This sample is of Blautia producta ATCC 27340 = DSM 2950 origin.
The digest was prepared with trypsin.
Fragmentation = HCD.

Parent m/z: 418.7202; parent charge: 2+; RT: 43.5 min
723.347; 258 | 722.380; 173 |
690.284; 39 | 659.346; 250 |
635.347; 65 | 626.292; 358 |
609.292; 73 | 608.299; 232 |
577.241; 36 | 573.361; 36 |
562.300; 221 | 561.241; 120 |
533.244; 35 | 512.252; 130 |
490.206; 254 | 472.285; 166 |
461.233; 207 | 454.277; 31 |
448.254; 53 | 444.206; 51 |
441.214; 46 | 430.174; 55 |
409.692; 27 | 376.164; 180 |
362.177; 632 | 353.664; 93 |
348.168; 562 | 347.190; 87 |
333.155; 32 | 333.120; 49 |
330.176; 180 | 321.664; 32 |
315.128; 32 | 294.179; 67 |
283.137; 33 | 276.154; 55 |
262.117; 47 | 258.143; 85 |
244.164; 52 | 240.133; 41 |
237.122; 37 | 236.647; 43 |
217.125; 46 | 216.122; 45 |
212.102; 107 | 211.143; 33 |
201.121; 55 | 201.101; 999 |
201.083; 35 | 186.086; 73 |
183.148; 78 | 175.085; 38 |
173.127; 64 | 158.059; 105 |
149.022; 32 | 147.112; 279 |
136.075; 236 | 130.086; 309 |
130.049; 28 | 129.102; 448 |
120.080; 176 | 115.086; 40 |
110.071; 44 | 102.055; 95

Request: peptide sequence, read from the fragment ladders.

The precursor sits at m/z 418.7202 with charge 2+, so the neutral mass is 835.426 Da.

y series, C-terminal residue first, counted from water plus a proton (19.018):
y1 147.112: +128.094 = K
y2 294.179: +147.067 = F
y3 441.214: +147.035 = M(+15.99)
y4 512.252: +71.038 = A
y5 626.292: +114.040 = N
y6 723.347: +97.055 = P
MH+ minus the last y ion: 113.09 = L/I

So the match is LPNAM(ox)FK, and its mass works out to 835.426 Da. The mass differences alone cannot distinguish L from I.

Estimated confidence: 0.99
What each peak is: 147.112 [y1+]; 294.179 [y2+]; 441.214 [y3+]; 512.252 [y4+]; 626.292 [y5+]; 723.347 [y6+]; 362.177 [y6++]; 211.143 [b2+]; 129.102 [y1-H2O+]; 130.086 [y1-NH3+]; 448.254 [y4-CH4SO+]; 659.346 [y6-CH4SO+]; 330.176 [y6-CH4SO++]; 353.664 [y6-NH3++]; 183.148 [a2+]; 283.137 [internal PNA]; 333.120 [internal NAM(ox)]; 430.174 [internal PNAM(ox)]; 577.241 [internal PNAM(ox)F]; 120.080 [Imm-F]